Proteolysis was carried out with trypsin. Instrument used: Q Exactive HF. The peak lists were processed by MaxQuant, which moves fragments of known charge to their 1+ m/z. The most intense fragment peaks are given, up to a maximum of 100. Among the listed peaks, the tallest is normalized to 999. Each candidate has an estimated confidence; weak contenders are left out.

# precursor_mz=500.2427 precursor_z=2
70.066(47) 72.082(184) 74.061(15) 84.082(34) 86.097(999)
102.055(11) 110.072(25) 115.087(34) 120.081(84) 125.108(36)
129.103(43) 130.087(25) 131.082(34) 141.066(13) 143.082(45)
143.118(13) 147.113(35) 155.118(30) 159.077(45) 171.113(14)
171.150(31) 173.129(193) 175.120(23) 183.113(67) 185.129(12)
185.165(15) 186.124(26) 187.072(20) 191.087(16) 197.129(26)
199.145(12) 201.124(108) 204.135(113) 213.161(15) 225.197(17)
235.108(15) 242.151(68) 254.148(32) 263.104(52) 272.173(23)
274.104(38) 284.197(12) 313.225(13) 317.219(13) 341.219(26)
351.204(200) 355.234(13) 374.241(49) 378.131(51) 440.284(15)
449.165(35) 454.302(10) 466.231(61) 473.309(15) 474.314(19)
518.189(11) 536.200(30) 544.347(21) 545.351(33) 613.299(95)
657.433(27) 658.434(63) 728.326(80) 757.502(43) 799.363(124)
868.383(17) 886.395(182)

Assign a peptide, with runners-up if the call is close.
LSADFDFGK
Assignment confidence: almost certain, 99%

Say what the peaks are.
imm K-NH3 = 84.08 | imm L/I = 86.10 | imm F = 120.08 | y1-H2O+ = 129.10 | y1-NH3+ = 130.09 | int. SA-CO = 131.08 | int. SA-H2O = 141.07 | y1+ = 147.11 | int. SA = 159.08 | a2+ = 173.13 | b2-H2O+ = 183.11 | y2-H2O+ = 186.12 | int. AD = 187.07 | b2+ = 201.12 | y2+ = 204.14 | int. DF-CO = 235.11 | b3-H2O+ = 254.15 | int. DF = 263.10 | int. SAD = 274.10 | y3+ = 351.20 | int. DFD = 378.13 | int. ADFD = 449.17 | y4+ = 466.23 | y5+ = 613.30 | y6+ = 728.33 | y7+ = 799.36 | y8-H2O+ = 868.38 | y8+ = 886.40

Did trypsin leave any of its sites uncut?
No, none.

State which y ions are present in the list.
y1, y2, y3, y4, y5, y6, y7 and y8.

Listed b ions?
b2.

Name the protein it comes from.
Tellurite resistance protein TerB (SRIMR7_20440, A0ABY3Z327), residues 85 to 93.